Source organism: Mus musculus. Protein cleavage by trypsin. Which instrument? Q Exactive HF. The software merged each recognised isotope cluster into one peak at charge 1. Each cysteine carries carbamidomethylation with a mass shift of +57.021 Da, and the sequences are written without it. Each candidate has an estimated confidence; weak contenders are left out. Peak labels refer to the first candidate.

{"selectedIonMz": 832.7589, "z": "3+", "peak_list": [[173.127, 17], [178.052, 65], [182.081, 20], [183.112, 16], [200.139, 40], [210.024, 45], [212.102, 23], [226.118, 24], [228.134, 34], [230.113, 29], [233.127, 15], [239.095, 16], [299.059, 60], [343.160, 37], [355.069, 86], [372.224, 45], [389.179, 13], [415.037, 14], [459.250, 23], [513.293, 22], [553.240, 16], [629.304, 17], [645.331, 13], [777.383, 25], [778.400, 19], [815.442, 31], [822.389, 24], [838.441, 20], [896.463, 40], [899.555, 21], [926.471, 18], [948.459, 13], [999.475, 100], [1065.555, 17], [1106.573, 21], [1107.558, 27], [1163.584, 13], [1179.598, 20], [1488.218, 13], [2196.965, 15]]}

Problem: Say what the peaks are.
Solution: 372.224 (y3), 459.250 (y4), 513.293 (b4), 645.331 (y5), 777.383 (b13 2+), 815.442 (y7), 838.441 (b7), 926.471 (b16 2+), 1065.555 (b9), 1106.573 (y9), 1163.584 (y19 2+), 1179.598 (b10)

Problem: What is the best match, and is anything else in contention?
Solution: GIWRPPMINNPNYQGLWSPQK (near certain)